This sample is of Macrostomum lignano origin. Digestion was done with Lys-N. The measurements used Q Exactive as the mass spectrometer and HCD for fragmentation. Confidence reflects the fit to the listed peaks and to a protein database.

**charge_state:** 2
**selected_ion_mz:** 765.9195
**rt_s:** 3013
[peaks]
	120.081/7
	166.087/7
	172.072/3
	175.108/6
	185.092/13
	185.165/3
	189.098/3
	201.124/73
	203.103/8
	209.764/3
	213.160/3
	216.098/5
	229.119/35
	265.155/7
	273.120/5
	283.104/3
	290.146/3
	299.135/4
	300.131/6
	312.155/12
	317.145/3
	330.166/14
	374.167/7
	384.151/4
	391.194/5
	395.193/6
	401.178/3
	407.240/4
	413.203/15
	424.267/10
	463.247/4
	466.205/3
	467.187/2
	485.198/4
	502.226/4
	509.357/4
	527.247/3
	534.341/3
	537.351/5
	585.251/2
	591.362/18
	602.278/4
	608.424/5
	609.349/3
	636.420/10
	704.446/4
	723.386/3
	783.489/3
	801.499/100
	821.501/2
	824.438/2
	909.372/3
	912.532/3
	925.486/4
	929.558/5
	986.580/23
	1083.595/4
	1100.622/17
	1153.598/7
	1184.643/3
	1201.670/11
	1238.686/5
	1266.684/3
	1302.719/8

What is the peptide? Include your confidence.
DITTNGQPLGRIVF
Estimated confidence: 99%

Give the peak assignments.
- y1, 166.087
- y2, 265.155
- y4, 534.341
- y5, 591.362
- y6, 704.446
- y7, 801.499
- y8, 929.558
- y9, 986.580
- y10, 1100.622
- y11, 1201.670
- y12, 1302.719
- b2, 229.119
- b3, 330.166
- b6, 602.278
- b11, 1153.598
- b12, 1266.684
- y8-NH3, 912.532
- y10-NH3, 1083.595
- y11-NH3, 1184.643
- b3-H2O, 312.155
- b4-H2O, 413.203
- b5-H2O, 527.247
- b6-NH3, 585.251
- a2, 201.124
- a12, 1238.686
- internal-NG, 172.072
- internal-TT-CO, 175.108
- internal-TT-H2O, 185.092
- internal-IV-CO, 185.165
- internal-TT, 203.103
- internal-IV, 213.160
- internal-TN, 216.098
- internal-TNG, 273.120
- internal-TTN-H2O, 299.135
- internal-NGQ, 300.131
- internal-TTN, 317.145
- internal-TTNG, 374.167
- internal-TNGQ, 401.178
- internal-PLGR, 424.267
- internal-PLGRI, 537.351
- internal-PLGRIV, 636.420
- Imm-F, 120.081

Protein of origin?
peptidylprolyl isomerase (A0A1I8I3L9), residues 168 to 181; the same sequence is also encoded elsewhere (other genes: 1).